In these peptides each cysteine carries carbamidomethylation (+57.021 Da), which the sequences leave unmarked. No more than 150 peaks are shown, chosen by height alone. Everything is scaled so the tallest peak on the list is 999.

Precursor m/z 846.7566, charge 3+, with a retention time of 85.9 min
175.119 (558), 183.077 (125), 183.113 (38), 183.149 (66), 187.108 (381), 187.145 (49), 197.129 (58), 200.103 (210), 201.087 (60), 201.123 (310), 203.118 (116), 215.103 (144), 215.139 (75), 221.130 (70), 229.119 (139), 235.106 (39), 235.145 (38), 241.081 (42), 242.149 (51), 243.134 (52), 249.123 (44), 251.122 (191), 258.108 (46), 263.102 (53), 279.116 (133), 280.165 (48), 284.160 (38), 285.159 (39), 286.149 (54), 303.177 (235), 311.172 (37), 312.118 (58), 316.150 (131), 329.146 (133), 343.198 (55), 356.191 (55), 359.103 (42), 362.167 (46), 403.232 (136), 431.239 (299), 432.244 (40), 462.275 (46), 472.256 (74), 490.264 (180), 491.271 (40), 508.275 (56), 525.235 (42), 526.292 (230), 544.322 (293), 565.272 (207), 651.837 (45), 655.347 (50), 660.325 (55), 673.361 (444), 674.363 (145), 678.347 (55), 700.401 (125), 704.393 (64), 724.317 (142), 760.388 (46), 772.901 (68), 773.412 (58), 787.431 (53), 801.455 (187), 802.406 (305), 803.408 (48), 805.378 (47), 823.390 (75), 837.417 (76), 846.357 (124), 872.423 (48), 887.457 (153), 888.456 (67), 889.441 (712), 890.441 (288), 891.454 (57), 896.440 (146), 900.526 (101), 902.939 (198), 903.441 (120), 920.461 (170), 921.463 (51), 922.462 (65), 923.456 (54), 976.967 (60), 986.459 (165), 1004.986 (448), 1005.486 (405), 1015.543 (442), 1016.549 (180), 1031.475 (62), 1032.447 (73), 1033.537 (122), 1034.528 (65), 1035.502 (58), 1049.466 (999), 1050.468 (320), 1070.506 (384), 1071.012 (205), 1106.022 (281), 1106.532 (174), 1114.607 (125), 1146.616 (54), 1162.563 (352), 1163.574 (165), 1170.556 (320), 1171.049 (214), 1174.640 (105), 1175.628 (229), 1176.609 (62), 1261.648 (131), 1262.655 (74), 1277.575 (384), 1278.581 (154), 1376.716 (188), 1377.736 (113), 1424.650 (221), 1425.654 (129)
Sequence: DVKFPLSLDVFDLCSEELQQR
Match probability: 0.99
Elemental formula: C112H176N28O37S | Calculated mass: 2537.2472 Da | Precursor mass error: +0.3 ppm | Matched intensity: 54% | Bonds covered: 18 of 20 | Observed mass: 2537.248 Da
Assigned peaks: [(1049.466, "y8"), (889.441, "y7"), (175.119, "y1"), (673.361, "y5"), (1015.543, "b9"), (1277.575, "y10"), (187.108, "a2"), (1162.563, "y9"), (1050.468, "y8 isotope"), (201.123, "LS internal"), (802.406, "y6"), (431.239, "y3"), (544.322, "y4"), (890.441, "y7 isotope"), (303.177, "y2"), (1424.650, "y11"), (1376.716, "b12"), (1016.549, "b9 isotope"), (490.264, "b4"), (1163.574, "y9 isotope"), (1278.581, "y10 isotope"), (674.363, "y5 isotope"), (215.103, "b2"), (229.119, "LD internal"), (316.150, "SLD internal"), (1425.654, "y11 isotope"), (1114.607, "b10"), (700.401, "b6"), (900.526, "b8"), (215.139, "EL-CO internal"), (472.256, "b4-H2O"), (1032.447, "y8-NH3"), (508.275, "b9++"), (343.198, "b3"), (286.149, "y2-NH3"), (787.431, "b7"), (263.102, "FD internal"), (243.134, "EL internal"), (242.149, "LQ internal"), (655.347, "y5-H2O"), (803.408, "y6 isotope"), (872.423, "y7-NH3"), (525.235, "y8++"), (432.244, "y3 isotope"), (491.271, "b4 isotope"), (235.106, "FD-CO internal"), (285.159, "b5-H2O++"), (183.113, "LS-H2O internal")]

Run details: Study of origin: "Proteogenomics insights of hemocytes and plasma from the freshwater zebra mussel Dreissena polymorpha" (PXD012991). Sample species: Dreissena polymorpha. The peptides result from digestion with trypsin. Data were collected on Q Exactive.